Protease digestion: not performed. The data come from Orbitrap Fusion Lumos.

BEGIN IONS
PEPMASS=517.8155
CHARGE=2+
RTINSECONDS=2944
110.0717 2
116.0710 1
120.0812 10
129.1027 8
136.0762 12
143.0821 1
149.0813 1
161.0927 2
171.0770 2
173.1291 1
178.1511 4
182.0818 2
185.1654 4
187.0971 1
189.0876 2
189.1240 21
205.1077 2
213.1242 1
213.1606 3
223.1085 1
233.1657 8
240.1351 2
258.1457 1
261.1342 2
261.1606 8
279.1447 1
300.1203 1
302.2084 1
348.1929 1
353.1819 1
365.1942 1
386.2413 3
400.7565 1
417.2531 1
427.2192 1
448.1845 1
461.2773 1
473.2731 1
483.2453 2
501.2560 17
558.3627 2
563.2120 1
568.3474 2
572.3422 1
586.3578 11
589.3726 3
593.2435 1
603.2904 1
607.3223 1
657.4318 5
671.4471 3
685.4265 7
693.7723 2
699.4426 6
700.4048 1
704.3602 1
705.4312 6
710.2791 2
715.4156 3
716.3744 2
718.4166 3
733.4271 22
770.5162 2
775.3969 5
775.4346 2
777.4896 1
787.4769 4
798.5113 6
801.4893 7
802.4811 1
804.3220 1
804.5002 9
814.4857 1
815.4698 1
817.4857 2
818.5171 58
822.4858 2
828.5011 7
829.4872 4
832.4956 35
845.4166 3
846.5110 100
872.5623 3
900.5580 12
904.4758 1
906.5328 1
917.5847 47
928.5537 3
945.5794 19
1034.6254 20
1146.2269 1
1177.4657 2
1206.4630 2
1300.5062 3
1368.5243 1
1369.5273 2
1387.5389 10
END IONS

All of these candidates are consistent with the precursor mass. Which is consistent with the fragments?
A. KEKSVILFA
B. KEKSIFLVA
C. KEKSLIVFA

Candidate B: KEKSIFLVA.

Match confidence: secure, 99%
Ion assignments: 120.0812 [immonium F] | 189.1240 [y2] | 240.1351 [b2-18] | 258.1457 [b2] | 302.2084 [y3] | 348.1929 [SIF internal] | 386.2413 [b3] | 461.2773 [SIFL internal] | 473.2731 [b4] | 558.3627 [a5] | 568.3474 [b5-18] | 586.3578 [b5] | 705.4312 [a6] | 715.4156 [b6-18] | 733.4271 [b6] | 777.4896 [y7] | 818.5171 [a7] | 828.5011 [b7-18] | 829.4872 [b7-17] | 846.5110 [b7] | 906.5328 [y8] | 917.5847 [a8] | 928.5537 [b8-17] | 945.5794 [b8] | 1034.6254 [precursor]